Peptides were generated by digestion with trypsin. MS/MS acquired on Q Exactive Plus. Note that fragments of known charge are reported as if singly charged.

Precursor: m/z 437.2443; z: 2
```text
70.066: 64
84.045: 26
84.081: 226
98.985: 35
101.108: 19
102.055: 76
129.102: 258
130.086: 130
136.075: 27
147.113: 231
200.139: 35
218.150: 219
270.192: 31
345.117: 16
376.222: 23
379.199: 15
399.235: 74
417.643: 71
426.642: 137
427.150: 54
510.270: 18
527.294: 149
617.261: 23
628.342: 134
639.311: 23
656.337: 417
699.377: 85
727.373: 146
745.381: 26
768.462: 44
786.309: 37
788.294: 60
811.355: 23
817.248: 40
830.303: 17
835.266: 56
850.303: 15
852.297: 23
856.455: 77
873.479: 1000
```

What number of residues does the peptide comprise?
7 residues.

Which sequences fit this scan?
RLEQEAK
Match probability: 90%
Other candidates: RIEQEAK - 10%
I/L variants: identical fragment masses.

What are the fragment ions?
imm E-18 (84.045), imm K-17 (84.081), imm K (101.108), imm E (102.055), y1-18 (129.102), y1-17 (130.086), y1 (147.113), y2-18 (200.139), y2 (218.150), b2 (270.192), b3 (399.235), b4-17 (510.270), b4 (527.294), a5 (628.342), b5-17 (639.311), b5 (656.337), a6 (699.377), b6 (727.373), prec (873.479)

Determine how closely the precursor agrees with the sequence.
Calculation gives m/z 437.2431, hence an error of +2.8 ppm.